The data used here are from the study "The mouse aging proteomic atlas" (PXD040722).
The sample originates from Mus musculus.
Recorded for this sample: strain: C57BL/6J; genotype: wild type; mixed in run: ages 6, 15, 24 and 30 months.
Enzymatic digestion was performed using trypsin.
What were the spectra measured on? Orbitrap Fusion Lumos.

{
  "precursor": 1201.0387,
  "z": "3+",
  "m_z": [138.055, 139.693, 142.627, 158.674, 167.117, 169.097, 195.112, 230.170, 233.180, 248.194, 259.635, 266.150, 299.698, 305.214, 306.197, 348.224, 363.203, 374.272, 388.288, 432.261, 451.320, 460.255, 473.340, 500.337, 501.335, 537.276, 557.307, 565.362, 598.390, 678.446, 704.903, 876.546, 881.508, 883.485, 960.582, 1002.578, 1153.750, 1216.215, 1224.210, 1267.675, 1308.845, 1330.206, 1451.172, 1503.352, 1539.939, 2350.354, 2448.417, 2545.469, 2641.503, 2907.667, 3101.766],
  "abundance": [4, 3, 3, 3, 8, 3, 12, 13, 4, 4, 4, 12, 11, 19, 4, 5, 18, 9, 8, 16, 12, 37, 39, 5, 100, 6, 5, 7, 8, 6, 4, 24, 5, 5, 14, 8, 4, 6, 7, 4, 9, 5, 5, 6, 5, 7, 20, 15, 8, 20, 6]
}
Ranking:
1. (+304.21)-PVPPPPAPPPPPTFALANTEK(+304.21)PTLNK(+304.21) [0.90]
Mods: a TMTpro tag on the N-terminus, a TMTpro tag on K21 and a TMTpro tag on K26
Bonds covered: 10 of 25
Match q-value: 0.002
Protein match: WAS/WASL-interacting protein family member 1 (Wipf1, Q8K1I7)
Species: Mus musculus
Ions assigned:
b2 501.34
a2 473.34
int PPPPA 460.26
y5 876.55
intact tag 305.21
int PPPA 363.20
b7 960.58
y1 451.32
int PPA 266.15
int PP 195.11
y6 1308.85
a1 374.27
int PP-28 167.12
y19 2641.50
b3 598.39
y16 2350.35
y2 565.36
y17^2 1224.21
y3 678.45
int PPPPAP 557.31
int PA 169.10